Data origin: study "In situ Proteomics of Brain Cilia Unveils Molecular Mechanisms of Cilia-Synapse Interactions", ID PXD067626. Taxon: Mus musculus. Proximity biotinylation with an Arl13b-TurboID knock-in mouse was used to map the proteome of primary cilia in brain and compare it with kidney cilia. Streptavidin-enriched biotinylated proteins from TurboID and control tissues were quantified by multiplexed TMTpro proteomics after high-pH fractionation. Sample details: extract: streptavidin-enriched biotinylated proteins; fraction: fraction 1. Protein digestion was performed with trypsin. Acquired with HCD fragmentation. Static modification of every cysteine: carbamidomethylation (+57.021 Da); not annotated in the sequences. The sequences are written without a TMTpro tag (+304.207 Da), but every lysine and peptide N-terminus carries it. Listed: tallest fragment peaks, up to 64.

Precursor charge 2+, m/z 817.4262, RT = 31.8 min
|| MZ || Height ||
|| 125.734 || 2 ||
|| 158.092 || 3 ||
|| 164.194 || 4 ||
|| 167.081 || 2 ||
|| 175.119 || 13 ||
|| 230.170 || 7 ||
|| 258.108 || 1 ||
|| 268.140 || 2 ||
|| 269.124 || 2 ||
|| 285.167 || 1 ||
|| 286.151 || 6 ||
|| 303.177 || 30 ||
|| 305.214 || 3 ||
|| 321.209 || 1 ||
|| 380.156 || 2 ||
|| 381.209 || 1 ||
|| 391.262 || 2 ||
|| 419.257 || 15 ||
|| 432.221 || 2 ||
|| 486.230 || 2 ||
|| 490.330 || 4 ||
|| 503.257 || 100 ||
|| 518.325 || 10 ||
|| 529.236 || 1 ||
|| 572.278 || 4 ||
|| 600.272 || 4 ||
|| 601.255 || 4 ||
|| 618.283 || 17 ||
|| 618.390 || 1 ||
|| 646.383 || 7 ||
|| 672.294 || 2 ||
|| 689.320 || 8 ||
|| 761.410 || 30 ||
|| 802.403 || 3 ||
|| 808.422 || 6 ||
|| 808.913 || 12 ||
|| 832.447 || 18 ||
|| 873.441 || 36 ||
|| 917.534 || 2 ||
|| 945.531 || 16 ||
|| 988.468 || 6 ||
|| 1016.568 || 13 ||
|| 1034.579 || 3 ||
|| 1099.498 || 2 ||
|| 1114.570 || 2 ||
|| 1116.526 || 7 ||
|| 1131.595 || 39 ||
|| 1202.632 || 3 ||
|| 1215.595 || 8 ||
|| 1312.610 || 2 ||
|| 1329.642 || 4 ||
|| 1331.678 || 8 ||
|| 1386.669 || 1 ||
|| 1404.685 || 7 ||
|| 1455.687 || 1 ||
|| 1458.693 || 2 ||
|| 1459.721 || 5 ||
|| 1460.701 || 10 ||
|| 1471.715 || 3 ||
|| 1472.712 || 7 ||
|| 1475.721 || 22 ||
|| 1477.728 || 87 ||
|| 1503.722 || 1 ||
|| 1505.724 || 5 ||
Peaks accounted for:
503.257: y4
1131.595: b8
873.441: y8
303.177: y2
761.410: b4
832.447: b5
618.283: y5
945.531: b6
419.257: b1
1016.568: b7
175.119: y1
808.913: parent-17^2
518.325: b2
1215.595: y11
689.320: y6
1331.678: b10
1116.526: y10
646.383: b3
286.151: y2-17
988.468: y9
808.422: parent-18^2
1459.721: b11
490.330: a2
600.272: y5-18
601.255: y5-17
1202.632: b9
802.403: y7
305.214: whole tag
158.092: y1-17
1099.498: y10-17
432.221: y3
917.534: a6
391.262: a1
672.294: y6-17
486.230: y4-17
1114.570: b8-17
285.167: y2-18
618.390: a3
258.108: int. EQ
Sequence: NVQDAIADAEQR
Match confidence: firm, 99%
Alternative assignments: n/a
Chemical formula: C61[13C]7H113N19[15N]2O25
Calculated mass: 1632.8392 Da
Error: -0.8 ppm
Backbone bonds with an ion: 11 of 11
Protein: Keratin, type II cytoskeletal 2 epidermal (KRT2, P35908)
Organism: Homo sapiens
Precursor neutral mass: 1632.838 Da